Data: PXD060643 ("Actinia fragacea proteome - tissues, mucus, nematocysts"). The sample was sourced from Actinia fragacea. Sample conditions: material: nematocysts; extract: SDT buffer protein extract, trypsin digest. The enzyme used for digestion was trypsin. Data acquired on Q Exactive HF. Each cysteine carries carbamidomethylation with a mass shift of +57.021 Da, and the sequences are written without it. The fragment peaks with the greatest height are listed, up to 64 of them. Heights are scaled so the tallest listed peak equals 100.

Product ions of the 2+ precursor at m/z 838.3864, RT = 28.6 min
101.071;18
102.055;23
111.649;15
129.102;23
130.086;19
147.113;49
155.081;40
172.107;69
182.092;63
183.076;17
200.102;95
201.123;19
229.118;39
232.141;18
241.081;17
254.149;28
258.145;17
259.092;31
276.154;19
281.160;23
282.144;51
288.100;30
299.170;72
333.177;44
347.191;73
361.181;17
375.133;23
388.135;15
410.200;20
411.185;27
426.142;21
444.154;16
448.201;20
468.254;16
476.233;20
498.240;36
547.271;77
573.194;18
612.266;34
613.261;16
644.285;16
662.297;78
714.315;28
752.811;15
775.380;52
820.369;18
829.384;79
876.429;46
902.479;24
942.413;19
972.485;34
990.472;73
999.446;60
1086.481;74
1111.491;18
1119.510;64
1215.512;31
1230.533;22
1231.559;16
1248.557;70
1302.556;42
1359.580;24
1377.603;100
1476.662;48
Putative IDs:
- QAVEEENTLDAEAEK (prob. 99%)
Modifications: none
Share of listed intensity explained: 67%
Peak identities:
101.071;18 "a1"
102.055;23 "E immonium"
111.649;15 "none"
129.102;23 "y1-H2O"
130.086;19 "y1-NH3"
147.113;49 "y1"
155.081;40 "none"
172.107;69 "a2"
182.092;63 "b2-H2O"
183.076;17 "b2-NH3"
200.102;95 "b2"
201.123;19 "VE-CO internal"
229.118;39 "VE internal"
232.141;18 "none"
241.081;17 "EE-H2O internal"
254.149;28 "none"
258.145;17 "y2-H2O"
259.092;31 "EE internal"
276.154;19 "y2"
281.160;23 "b3-H2O"
282.144;51 "b3-NH3"
288.100;30 "none"
299.170;72 "b3"
333.177;44 "none"
347.191;73 "y3"
361.181;17 "none"
375.133;23 "none"
388.135;15 "EEE internal"
410.200;20 "b4-H2O"
411.185;27 "b4-NH3"
426.142;21 "none"
444.154;16 "none"
448.201;20 "none"
468.254;16 "none"
476.233;20 "y4"
498.240;36 "none"
547.271;77 "y5"
573.194;18 "none"
612.266;34 "none"
613.261;16 "none"
644.285;16 "y6-H2O"
662.297;78 "y6"
714.315;28 "none"
752.811;15 "none"
775.380;52 "y7"
820.369;18 "none"
829.384;79 "precursor-H2O++"
876.429;46 "y8"
902.479;24 "none"
942.413;19 "none"
972.485;34 "none"
990.472;73 "y9"
999.446;60 "none"
1086.481;74 "none"
1111.491;18 "b10-H2O"
1119.510;64 "y10"
1215.512;31 "none"
1230.533;22 "none"
1231.559;16 "none"
1248.557;70 "y11"
1302.556;42 "none"
1359.580;24 "y12-H2O"
1377.603;100 "y12"
1476.662;48 "y13"